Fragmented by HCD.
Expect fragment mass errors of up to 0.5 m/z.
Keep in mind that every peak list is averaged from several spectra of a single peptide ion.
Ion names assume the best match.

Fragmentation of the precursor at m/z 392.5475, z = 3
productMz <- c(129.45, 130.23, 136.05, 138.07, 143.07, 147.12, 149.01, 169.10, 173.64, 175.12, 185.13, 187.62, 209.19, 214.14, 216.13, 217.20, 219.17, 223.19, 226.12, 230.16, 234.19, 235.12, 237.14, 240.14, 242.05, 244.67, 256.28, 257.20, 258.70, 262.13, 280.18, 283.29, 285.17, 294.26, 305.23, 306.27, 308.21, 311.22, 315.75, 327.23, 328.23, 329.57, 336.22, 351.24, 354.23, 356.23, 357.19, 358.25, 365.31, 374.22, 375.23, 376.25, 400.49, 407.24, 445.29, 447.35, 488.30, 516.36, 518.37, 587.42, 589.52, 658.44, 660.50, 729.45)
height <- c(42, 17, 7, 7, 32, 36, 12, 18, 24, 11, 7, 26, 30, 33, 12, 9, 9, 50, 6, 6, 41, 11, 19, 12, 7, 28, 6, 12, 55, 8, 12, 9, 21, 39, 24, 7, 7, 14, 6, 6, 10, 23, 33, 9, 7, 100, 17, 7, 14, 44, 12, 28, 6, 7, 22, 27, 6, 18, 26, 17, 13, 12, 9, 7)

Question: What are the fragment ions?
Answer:
y1: 147.12
y2: 234.19
y3: 305.23
y4: 376.25
y5: 447.35
y6: 518.37
y7: 589.52
y8: 660.50
b2: 237.14
b3: 374.22
b3++: 187.62
b4: 445.29
b4++: 223.19
b5: 516.36
b5++: 258.70
b6: 587.42
b6++: 294.26
b7: 658.44
b8: 729.45
b8++: 365.31
b2-H2O: 219.17
a2: 209.19
a5: 488.30
b3-H2O or b8-H2O++: 356.23
b3 iso1: 375.23

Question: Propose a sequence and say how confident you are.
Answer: HVHAAAAAAAASK
Match probability: 0.99

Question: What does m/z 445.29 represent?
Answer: m/z 445.29 = b4; the first 4 residues (HVHA), charge 1+.